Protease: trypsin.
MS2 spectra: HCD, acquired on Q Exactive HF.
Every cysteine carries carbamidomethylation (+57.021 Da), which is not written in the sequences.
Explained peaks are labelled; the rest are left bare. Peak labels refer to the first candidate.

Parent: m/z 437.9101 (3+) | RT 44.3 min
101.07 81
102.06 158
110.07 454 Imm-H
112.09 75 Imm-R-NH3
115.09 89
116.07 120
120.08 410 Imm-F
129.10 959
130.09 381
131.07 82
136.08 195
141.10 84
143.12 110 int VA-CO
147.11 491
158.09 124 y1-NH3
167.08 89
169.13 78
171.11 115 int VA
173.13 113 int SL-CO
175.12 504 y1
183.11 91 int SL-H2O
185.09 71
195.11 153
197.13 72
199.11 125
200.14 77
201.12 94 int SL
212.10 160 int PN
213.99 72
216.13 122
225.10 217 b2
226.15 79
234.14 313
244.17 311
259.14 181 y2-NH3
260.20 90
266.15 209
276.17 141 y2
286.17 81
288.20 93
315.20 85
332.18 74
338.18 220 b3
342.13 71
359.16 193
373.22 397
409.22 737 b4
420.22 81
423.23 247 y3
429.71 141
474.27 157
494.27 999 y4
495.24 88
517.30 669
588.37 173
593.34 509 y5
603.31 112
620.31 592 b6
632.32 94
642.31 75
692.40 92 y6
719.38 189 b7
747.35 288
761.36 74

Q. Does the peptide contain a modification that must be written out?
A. None to report.

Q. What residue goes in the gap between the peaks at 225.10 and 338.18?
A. The residue matching the gap of 113.08 is leucine or isoleucine (L/I), residue mass 113.08.

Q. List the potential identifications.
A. HSLAPNVVAFTR
Confidence in the match: almost certain

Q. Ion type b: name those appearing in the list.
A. b2, b3, b4, b6 and b7.

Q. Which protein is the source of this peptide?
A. Ras-specific guanine nucleotide-releasing factor RalGPS1 (Ralgps1, A2AR50), residues 85 to 96.